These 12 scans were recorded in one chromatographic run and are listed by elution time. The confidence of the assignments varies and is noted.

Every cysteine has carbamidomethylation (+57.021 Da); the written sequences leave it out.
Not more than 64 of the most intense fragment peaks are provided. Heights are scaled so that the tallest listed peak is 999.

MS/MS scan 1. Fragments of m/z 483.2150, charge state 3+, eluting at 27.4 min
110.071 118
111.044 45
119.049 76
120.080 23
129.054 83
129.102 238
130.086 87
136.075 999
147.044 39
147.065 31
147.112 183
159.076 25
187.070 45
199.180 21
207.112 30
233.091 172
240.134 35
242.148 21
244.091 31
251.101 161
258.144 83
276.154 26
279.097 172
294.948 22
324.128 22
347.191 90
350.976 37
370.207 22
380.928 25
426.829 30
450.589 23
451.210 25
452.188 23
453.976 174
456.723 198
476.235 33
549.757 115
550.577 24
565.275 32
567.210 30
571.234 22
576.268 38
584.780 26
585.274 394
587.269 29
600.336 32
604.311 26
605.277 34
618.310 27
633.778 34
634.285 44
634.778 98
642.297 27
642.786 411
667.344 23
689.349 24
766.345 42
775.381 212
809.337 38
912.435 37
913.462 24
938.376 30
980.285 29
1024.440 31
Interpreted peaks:
147.11  y1 +K
276.15  y2 +E
347.19  y3 +A
476.24  y4 +E
605.28  y5 +Q[+0.9840]
775.38  y7 +GL
912.44  y8 +H
456.72  y8²⁺
549.76  y10²⁺ +GE
585.27  y11²⁺ +A
642.79  y12²⁺ +D
279.10  b2 +YD
129.10  y1-H2O
130.09  y1-NH3
258.14  y2-H2O
587.27  y5-H2O
576.27  y11-H2O²⁺
633.78  y12-H2O²⁺
251.10  a2
159.08  internal DA-CO
187.07  internal DA
244.09  internal DAG
324.13  internal GEH
110.07  imm. H
136.08  imm. Y
634.29  y12-H2O²⁺+i
Match: YDAGEHGLQ[+0.9840]EAEK
How sure: firm, 99%
Calculated mass: 1446.6263 Da; Mass error: -2.2 ppm

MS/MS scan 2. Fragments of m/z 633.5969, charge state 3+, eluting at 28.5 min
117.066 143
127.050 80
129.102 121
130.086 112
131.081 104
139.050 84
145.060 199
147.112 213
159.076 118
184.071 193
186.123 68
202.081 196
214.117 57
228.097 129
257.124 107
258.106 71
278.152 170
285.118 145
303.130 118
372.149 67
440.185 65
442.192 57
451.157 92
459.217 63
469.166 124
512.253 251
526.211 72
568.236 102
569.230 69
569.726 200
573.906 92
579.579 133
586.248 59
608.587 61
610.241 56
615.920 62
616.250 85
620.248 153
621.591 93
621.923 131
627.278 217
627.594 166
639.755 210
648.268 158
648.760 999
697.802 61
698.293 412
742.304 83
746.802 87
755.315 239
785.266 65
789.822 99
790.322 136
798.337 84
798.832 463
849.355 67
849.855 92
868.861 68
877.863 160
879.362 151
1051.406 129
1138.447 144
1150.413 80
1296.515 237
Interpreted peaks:
147.11  y1 +K
278.15  y2 +M
512.25  y4 +SF
627.28  y5 +D
742.30  y6 +D
879.36  y7 +H
440.19  y7²⁺
1051.41  y9 +GD
526.21  y9²⁺
1138.45  y10 +S
569.73  y10²⁺
620.25  y11²⁺ +T
1296.52  y12 +G
648.76  y12²⁺
698.29  y13²⁺ +V
755.32  y14²⁺ +N
798.83  y15²⁺ +S
849.36  y16²⁺ +T
877.86  y17²⁺ +G
145.06  b2 +GS
202.08  b3 +G
303.13  b4 +T
129.10  y1-H2O
130.09  y1-NH3
639.76  y12-H2O²⁺
746.80  y14-NH3²⁺
789.82  y15-H2O²⁺
790.32  y15-NH3²⁺
868.86  y17-H2O²⁺
127.05  b2-H2O
184.07  b3-H2O
285.12  b4-H2O
372.15  b5-H2O
586.25  b7-NH3
117.07  a2
627.59  parent-H2O³⁺
131.08  internal GT-CO
159.08  internal GT
186.12  internal NV-CO
214.12  internal NV
849.86  y16²⁺+i
Match: GSGTSNVGTSGDHDDSFMK
How sure: fair, 70%
Competing matches: GSGTSNVGTSGDHDN[+0.9840]SFMK (speculative, 20%)

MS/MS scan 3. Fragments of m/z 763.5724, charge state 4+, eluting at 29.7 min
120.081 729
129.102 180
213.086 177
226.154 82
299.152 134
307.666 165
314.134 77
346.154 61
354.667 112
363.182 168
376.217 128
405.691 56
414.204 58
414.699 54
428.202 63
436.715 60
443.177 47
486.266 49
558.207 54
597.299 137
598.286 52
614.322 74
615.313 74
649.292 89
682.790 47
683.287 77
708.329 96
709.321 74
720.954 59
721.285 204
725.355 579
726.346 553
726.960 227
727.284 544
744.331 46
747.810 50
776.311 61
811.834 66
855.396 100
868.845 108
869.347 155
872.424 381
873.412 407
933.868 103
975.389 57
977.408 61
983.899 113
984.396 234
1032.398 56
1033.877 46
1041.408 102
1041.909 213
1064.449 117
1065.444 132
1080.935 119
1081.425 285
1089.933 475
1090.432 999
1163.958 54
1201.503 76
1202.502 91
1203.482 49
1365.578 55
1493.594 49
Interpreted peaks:
376.22  y3 +TQK
977.41  y8
1064.45  y9 +S
1201.50  y10 +H
682.79  y11²⁺ +Y
1493.59  y12 +E
811.83  y13²⁺ +E
869.35  y14²⁺ +N[+0.9840]
933.87  y15²⁺ +E
984.40  y16²⁺ +T
1041.91  y17²⁺ +D
1090.43  y18²⁺ +P
727.28  y18³⁺
1163.96  y19²⁺ +F
776.31  y19³⁺
226.15  b2 +KP
597.30  b5 +ENQ
299.15  b5²⁺
725.36  b6 +Q
363.18  b6²⁺
872.42  b7 +F
436.72  b7²⁺
129.10  y1-H2O
975.39  y16-H2O²⁺
1081.43  y18-H2O²⁺
708.33  b6-NH3
354.67  b6-NH3²⁺
855.40  b7-NH3
428.20  b7-NH3²⁺
649.29  b11-NH3²⁺
213.09  internal PD
314.13  internal PDT
443.18  internal PDTE
558.21  internal PDTEN[+0.9840]
744.33  internal PENQQF
120.08  imm. F
683.29  y11²⁺+i
1065.44  y9+i
1202.50  y10+i
Match: KPENQQFPDTEN[+0.9840]EEYHSDEQNDTQK
How sure: good, 95%
Calculated mass: 3050.2650 Da; Mass error: -1.5 ppm

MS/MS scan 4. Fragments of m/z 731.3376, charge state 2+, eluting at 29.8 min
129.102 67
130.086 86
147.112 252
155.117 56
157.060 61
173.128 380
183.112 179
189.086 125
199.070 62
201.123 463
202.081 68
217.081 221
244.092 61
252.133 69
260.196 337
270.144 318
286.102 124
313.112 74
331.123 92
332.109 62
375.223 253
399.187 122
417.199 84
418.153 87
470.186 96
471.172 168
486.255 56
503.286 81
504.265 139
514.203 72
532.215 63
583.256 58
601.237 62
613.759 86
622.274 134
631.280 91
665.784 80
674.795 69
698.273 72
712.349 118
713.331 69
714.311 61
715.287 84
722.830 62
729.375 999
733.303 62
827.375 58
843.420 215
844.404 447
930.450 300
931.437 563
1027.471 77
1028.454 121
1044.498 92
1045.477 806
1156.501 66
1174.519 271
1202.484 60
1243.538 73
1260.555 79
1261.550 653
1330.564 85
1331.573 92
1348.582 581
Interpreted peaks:
147.11  y1 +K
260.20  y2 +L
375.22  y3 +D
503.29  y4 +Q
729.38  y6 +PE
844.40  y7 +N[+0.9840]
931.44  y8 +S
1045.48  y9 +N
1174.52  y10 +E
1261.55  y11 +S
631.28  y11²⁺
1348.58  y12 +S
674.80  y12²⁺
201.12  b2 +IS
417.20  b4 +SE
733.30  b7 +NSN[+0.9840]
1202.48  b11
129.10  y1-H2O
130.09  y1-NH3
486.26  y4-NH3
712.35  y6-NH3
827.38  y7-NH3
1027.47  y9-H2O
1028.45  y9-NH3
1156.50  y10-H2O
1243.54  y11-H2O
622.27  y11-H2O²⁺
1330.56  y12-H2O
665.78  y12-H2O²⁺
183.11  b2-H2O
270.14  b3-H2O
399.19  b4-H2O
715.29  b7-H2O
173.13  a2
722.83  parent-NH3²⁺
189.09  internal SE-CO
199.07  internal SE-H2O
202.08  internal NS
217.08  internal SE
244.09  internal EN
313.11  internal SEN-H2O
331.12  internal SEN
418.15  internal SSEN
470.19  internal N[+0.9840]PEQ
1331.57  y12-H2O+i
Match: ISSENSN[+0.9840]PEQDLK
How sure: tentative, 60%
Competing matches: ISSEN[+0.9840]SNPEQDLK (speculative, 35%)

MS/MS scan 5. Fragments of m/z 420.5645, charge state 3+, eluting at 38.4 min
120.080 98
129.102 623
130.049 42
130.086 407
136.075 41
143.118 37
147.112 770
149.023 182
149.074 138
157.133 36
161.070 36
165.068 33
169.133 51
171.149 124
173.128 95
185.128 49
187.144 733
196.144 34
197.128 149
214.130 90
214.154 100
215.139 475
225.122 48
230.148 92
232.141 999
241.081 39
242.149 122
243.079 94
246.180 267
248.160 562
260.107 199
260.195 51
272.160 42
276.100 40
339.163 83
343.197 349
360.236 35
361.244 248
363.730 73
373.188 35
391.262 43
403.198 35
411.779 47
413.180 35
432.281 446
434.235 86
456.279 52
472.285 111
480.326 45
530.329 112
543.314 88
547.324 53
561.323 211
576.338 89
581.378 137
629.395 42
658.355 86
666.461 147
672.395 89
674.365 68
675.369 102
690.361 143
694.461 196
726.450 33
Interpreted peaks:
147.11  y1 +K
248.16  y2 +T
361.24  y3 +L
432.28  y4 +A
561.32  y5 +E
690.36  y6 +E
215.14  b2 +TI
343.20  b3 +Q
456.28  b4 +L
129.10  y1-H2O
130.09  y1-NH3
230.15  y2-H2O
543.31  y5-H2O
272.16  y5-H2O²⁺
197.13  b2-H2O
187.14  a2
157.13  internal AL-CO
185.13  internal AL
214.15  internal IQ-CO
242.15  internal IQ
Match: TIQLNEEALTK
How sure: firm, 99%
Calculated mass: 1258.6769 Da; Mass error: -4.1 ppm

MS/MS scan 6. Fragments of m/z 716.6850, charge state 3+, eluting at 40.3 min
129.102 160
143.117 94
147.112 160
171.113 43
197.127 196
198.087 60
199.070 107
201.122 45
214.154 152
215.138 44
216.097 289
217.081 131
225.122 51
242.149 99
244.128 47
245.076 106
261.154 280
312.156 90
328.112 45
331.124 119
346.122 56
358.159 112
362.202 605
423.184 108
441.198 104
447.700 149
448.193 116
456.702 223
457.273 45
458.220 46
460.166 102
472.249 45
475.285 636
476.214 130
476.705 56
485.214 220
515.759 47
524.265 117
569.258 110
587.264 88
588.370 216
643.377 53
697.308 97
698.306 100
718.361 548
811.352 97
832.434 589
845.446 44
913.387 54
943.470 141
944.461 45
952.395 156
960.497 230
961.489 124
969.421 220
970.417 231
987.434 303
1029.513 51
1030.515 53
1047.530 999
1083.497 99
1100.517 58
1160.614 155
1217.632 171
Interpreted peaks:
147.11  y1 +K
261.15  y2 +N
362.20  y3 +T
475.29  y4 +L
588.37  y5 +I
832.43  y7 +DE
960.50  y8 +Q
1047.53  y9 +S
524.27  y9²⁺
1160.61  y10 +I
1217.63  y11 +G
242.15  b2 +QL
458.22  b4 +SE
587.26  b5 +E
987.43  b9
1100.52  b10 +I
129.10  y1-H2O
244.13  y2-NH3
457.27  y4-H2O
943.47  y8-NH3
1029.51  y9-H2O
515.76  y9-NH3²⁺
225.12  b2-NH3
312.16  b3-NH3
441.20  b4-NH3
569.26  b5-H2O
697.31  b6-H2O
811.35  b7-H2O
913.39  b8-NH3
969.42  b9-H2O
970.42  b9-NH3
1083.50  b10-NH3
214.15  a2
143.12  internal GI-CO
171.11  internal GI
197.13  internal LT-H2O
198.09  internal NT-H2O
199.07  internal SE-H2O
201.12  internal LS
215.14  internal LT
216.10  internal NT
217.08  internal SE
245.08  internal DE
328.11  internal SEE-H2O
331.12  internal SQD
346.12  internal SEE
358.16  internal DEI
460.17  internal SQDE
698.31  b6-H2O+i
1030.52  y9-H2O+i
Match: QLSEEQNTGISQDEILTNK selected as M+1
How sure: good, 90%
Calculated mass: 2146.0390 Da

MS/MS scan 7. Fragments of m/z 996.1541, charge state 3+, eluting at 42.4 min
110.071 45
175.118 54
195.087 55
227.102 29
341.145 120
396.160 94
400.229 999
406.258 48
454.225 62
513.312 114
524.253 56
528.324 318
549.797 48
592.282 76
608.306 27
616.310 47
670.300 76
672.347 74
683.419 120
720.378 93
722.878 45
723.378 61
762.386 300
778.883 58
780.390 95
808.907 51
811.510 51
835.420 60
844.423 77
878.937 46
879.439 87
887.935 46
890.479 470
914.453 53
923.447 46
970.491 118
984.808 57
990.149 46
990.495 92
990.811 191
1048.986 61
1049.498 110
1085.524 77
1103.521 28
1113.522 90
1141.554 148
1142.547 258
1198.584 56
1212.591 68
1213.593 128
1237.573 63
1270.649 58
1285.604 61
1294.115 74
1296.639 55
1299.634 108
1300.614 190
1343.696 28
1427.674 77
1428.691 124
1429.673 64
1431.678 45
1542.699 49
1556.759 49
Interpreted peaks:
175.12  y1 +R
400.23  y3 +PQ
513.31  y4 +I
683.42  y6 +GL
970.49  y9 +GDD
1141.55  y11 +GN
1212.59  y12 +A
1299.63  y13 +S
1427.67  y15 +GA
1542.70  y16 +N[+0.9840]
878.94  y18²⁺ +LT
1048.99  y21²⁺ +PEN
1429.67  y29²⁺
524.25  b5
720.38  b7 +PV
890.48  b9 +GL
1343.70  b13
672.35  b13²⁺
722.88  b14²⁺ +T
780.39  b15²⁺ +N[+0.9840]
808.91  b16²⁺ +G
844.42  b17²⁺ +A
887.94  b18²⁺ +S
923.45  b19²⁺ +A
1237.57  b26²⁺
1294.12  b27²⁺ +I
1213.59  b12-NH3
835.42  b17-H2O²⁺
914.45  b19-H2O²⁺
1285.60  b27-NH3²⁺
990.15  parent-H2O³⁺
990.50  parent-NH3³⁺
195.09  internal HG
227.10  internal PE
341.15  internal PEN
396.16  internal HGSN
454.23  internal LPEN
670.30  internal PENLTN[+0.9840]
110.07  imm. H
723.38  b14²⁺+i
879.44  y18²⁺+i
Match: KHGSNPVGLPENLTN[+0.9840]GASAGNGDDGLIPQR
How sure: firm, 98%
Calculated mass: 2985.4540 Da; Mass error: -4.5 ppm

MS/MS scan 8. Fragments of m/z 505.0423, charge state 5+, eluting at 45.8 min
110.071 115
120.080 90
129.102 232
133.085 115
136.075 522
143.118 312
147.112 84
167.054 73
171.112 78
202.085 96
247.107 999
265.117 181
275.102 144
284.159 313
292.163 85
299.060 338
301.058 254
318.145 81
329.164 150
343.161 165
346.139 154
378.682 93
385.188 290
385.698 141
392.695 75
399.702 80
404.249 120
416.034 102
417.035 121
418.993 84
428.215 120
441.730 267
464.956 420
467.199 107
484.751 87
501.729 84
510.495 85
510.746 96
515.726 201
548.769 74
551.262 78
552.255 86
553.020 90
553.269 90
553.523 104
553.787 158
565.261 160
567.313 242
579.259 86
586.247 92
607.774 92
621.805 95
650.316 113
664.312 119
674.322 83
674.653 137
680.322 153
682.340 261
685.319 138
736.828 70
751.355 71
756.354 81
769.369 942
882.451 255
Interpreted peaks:
147.11  y1 +K
404.25  y3 +KE
567.31  y4 +Y
284.16  y4²⁺
682.34  y5 +D
769.37  y6 +S
385.19  y6²⁺
882.45  y7 +L
441.73  y7²⁺
129.10  y1-H2O
751.36  y6-H2O
553.79  y9-NH3²⁺
275.10  b2-H2O
346.14  b3-H2O
265.12  a2
110.07  imm. H
136.08  imm. Y
Match: EYAVSSHHN[+0.9840]VICQLLSDYKEK
How sure: tentative, 45%
Competing matches: EYAVSSHHNVICQ[+0.9840]LLSDYKEK (speculative, 30%); EYAVSSHHNVICQLLSDYKEK selected as M+1 (speculative, 10%)

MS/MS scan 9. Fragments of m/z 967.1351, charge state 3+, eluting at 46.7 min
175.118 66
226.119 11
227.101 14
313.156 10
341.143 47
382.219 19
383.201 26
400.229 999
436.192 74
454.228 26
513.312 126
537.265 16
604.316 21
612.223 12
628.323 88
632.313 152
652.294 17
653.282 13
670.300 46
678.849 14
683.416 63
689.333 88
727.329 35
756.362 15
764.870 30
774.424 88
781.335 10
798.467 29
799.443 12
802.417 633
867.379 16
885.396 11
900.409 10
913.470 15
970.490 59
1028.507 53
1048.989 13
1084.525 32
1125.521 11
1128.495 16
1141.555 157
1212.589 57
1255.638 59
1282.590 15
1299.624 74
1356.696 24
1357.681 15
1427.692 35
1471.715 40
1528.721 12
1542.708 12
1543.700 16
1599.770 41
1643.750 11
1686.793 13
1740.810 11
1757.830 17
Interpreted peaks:
175.12  y1 +R
400.23  y3 +PQ
513.31  y4 +I
683.42  y6 +GL
913.47  y8 +DD
970.49  y9 +G
1084.53  y10 +N
1141.56  y11 +G
1212.59  y12 +A
1299.62  y13 +S
1427.69  y15 +GA
382.22  y3-H2O
383.20  y3-NH3
1282.59  y13-NH3
756.36  b15-H2O²⁺
1740.81  b18-H2O
1128.50  b24-H2O²⁺
226.12  internal PQ
227.10  internal PE
341.14  internal PEN
454.23  internal LPEN
Match: [+42.0106]-HGSNPVGLPENLTNGASAGNGDDGLIPQR
How sure: good, 90%
Calculated mass: 2898.3856 Da; Mass error: -0.7 ppm

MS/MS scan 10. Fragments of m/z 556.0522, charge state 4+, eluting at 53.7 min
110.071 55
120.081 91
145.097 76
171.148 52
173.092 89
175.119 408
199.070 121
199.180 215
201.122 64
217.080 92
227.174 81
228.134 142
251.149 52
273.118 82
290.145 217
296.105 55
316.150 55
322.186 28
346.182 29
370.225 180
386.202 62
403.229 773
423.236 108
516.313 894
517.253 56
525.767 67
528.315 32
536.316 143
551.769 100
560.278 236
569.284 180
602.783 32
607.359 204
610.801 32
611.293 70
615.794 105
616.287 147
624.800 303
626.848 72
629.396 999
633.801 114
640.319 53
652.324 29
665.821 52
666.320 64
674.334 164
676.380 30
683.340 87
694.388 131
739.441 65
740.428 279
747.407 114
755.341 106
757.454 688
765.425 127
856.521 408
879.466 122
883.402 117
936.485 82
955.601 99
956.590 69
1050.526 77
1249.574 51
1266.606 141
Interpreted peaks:
175.12  y1 +R
290.15  y2 +D
403.23  y3 +L
516.31  y4 +L
629.40  y5 +L
757.45  y6 +Q
856.52  y7 +V
955.60  y8 +V
173.09  b2 +TA
423.24  b4 +LH
536.32  b5 +L
607.36  b6 +A
694.39  b7 +S
765.43  b8 +A
879.47  b9 +N
936.49  b10 +G
1050.53  b11 +N
525.77  b11²⁺
569.28  b12²⁺ +S
1266.61  b13 +E
633.80  b13²⁺
683.34  b14²⁺ +V
273.12  y2-NH3
386.20  y3-NH3
739.44  y6-H2O
740.43  y6-NH3
370.23  y6-H2O²⁺
676.38  b7-H2O
747.41  b8-H2O
517.25  b11-NH3²⁺
560.28  b12-H2O²⁺
1249.57  b13-NH3
624.80  b13-H2O²⁺
674.33  b14-H2O²⁺
145.10  a2
199.07  internal SE-H2O
199.18  internal LL-CO
217.08  internal SE
227.17  internal LL
228.13  internal VQ
251.15  internal LH
316.15  internal SEV
322.19  internal ALH
110.07  imm. H
Match: TALHLASANGNSEVVQLLLDR
How sure: firm, 99%
Calculated mass: 2220.1862 Da; Mass error: -2.9 ppm

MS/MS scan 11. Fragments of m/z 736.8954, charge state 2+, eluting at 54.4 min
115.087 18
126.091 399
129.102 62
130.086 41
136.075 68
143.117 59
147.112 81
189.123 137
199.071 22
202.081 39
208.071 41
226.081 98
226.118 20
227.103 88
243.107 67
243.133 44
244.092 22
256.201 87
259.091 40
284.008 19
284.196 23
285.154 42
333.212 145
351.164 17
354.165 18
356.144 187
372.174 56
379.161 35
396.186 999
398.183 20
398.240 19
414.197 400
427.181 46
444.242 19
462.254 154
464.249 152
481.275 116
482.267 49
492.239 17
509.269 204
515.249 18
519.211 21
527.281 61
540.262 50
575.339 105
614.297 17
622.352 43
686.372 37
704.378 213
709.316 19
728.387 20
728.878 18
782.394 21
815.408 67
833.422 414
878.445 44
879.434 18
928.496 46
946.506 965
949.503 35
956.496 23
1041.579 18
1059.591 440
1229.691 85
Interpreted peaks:
147.11  y1 +K
333.21  y3 +SV
462.25  y4 +E
575.34  y5 +I
704.38  y6 +E
833.42  y7 +E
946.51  y8 +L
1059.59  y9 +I
1229.69  y10 +K[+42.0106]
244.09  b2 +EN
414.20  b3 +K[+42.0106]
527.28  b4 +I
129.10  y1-H2O
130.09  y1-NH3
444.24  y4-H2O
686.37  y6-H2O
815.41  y7-H2O
928.50  y8-H2O
1041.58  y9-H2O
226.08  b2-H2O
396.19  b3-H2O
509.27  b4-H2O
622.35  b5-H2O
728.39  parent-NH3²⁺
243.13  internal LE
256.20  internal K[+42.0106]I-CO
259.09  internal EE
284.20  internal K[+42.0106]I
285.15  internal NK[+42.0106]
354.17  internal LEE-H2O
372.17  internal LEE
398.24  internal NK[+42.0106]I
126.09  imm. K(ac)-NH3
143.12  imm. K(ac)
Match: ENK[+42.0106]ILEEIESVK
How sure: firm, 99%
Calculated mass: 1471.7770 Da; Mass error: -0.5 ppm

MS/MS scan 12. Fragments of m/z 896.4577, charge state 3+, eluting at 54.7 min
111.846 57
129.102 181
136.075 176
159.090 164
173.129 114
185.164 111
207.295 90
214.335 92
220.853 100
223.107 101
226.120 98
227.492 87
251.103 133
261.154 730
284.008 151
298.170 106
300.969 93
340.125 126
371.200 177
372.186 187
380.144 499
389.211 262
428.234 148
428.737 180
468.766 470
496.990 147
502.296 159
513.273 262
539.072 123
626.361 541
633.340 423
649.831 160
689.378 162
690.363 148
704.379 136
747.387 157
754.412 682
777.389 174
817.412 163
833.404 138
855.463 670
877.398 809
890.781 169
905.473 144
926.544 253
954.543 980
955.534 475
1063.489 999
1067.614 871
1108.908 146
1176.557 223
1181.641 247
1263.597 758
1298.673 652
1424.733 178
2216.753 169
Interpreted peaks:
261.15  y2 +NK
389.21  y3 +Q
502.30  y4 +L
633.34  y5 +M
877.40  y7 +DE
1063.49  y8 +W
1176.56  y9 +L
1263.60  y10 +S
513.27  b4
626.36  b5 +L
754.41  b6 +Q
855.46  b7 +T
428.23  b7²⁺
954.54  b8 +V
1067.61  b9 +I
1181.64  b10 +N
905.47  b15²⁺
129.10  y1-H2O
371.20  y3-H2O
372.19  y3-NH3
468.77  b8-H2O²⁺
747.39  b13-NH3²⁺
159.09  imm. W
428.74  b7²⁺+i
Match: REVQLQTVINNQSLWDEMLQNK selected as M+1
How sure: good, 90%
Calculated mass: 2685.3544 Da

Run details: The analysed material came from Homo sapiens. Enzymatic digestion was performed using trypsin. Fragmentation technique: HCD.